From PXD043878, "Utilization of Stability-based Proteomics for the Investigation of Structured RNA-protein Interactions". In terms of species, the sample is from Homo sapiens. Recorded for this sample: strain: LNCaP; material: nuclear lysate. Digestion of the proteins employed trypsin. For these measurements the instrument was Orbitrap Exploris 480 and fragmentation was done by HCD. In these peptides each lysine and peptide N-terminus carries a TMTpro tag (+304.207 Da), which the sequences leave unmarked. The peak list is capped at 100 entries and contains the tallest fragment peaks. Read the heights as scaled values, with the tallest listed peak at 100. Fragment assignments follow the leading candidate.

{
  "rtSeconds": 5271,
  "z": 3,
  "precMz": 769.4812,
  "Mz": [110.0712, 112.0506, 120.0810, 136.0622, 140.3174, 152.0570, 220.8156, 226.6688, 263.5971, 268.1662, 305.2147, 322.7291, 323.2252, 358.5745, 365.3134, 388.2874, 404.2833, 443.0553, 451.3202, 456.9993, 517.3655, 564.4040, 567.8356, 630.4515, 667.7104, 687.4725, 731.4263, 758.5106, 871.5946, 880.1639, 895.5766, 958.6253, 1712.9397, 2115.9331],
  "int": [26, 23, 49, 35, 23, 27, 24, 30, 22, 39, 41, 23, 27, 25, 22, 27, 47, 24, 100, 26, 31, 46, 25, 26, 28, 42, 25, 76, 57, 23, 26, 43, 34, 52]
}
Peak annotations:
mz,ion
451.3202,y1 +K
564.4040,y2 +L
404.2833,b1 +V
517.3655,b2 +L
630.4515,b3 +I
687.4725,b4 +G
758.5106,b5 +A
871.5946,b6 +L
958.6253,b7 +S
268.1662,int(PGL)
120.0810,imm(F)
305.2147,tag ion
Leading candidate: VLIGALSPGLAADFLLK 99%
Molecular formula: C97[13C]14H186N20[15N]4O27 | Calculated mass: 2305.4270 Da | Intensity explained: 50% | Cleavages seen: 9 of 16 | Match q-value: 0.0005 | From protein: Methylmalonic aciduria type A protein, mitochondrial (MMAA, Q8IVH4) | Protein positions: 396-412 | Residues whose order the peaks leave open: P8-L15